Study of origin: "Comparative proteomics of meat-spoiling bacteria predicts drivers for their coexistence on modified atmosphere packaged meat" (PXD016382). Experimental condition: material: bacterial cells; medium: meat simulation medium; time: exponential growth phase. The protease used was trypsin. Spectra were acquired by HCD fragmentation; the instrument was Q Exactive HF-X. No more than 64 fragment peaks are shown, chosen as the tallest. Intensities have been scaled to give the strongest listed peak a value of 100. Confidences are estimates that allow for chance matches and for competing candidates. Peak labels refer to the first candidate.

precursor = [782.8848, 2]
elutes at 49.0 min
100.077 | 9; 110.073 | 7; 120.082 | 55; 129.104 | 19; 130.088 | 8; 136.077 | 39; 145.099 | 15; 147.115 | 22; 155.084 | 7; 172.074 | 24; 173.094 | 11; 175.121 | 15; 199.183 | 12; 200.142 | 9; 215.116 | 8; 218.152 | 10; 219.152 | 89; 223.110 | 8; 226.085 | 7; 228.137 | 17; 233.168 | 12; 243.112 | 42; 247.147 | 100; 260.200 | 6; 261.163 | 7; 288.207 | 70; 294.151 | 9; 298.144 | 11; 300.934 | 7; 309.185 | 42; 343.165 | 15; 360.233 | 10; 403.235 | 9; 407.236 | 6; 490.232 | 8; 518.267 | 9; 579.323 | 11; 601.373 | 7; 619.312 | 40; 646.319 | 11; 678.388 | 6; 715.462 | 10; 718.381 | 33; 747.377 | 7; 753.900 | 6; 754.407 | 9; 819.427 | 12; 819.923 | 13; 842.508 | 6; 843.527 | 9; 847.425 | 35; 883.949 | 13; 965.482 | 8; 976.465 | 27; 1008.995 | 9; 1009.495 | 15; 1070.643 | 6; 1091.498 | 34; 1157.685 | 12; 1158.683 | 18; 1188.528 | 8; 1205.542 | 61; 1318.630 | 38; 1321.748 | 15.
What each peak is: immonium F = 120.082, y1 = 175.121, int. LN-CO = 200.142, a2 = 219.152, int. LN = 228.137, int. FL-CO = 233.168, b2 = 247.147, int. FL = 261.163, y2 = 288.207, int. LND = 343.165, b3 = 360.233, y3 = 403.235, int. FLND = 490.232, y4 = 518.267, y5 = 619.312, y6 = 718.381, y7 = 847.425, y8 = 976.465, y9 = 1091.498, y10 = 1205.542, y11 = 1318.630
Sequences that fit:
- VFLNDEEVTDDIR, 0.99
Modifications: none
Formula: C67H105N17O26
Calculated monoisotopic mass: 1563.7417 Da
Intensity explained: 56%
Source protein: Cytidylate kinase (cmk, A0AB35G0M4)
Residues: 79-91
Species: Leuconostoc gelidum
Precursor neutral mass: 1563.755 Da
Order not shown by the fragments: V1-F2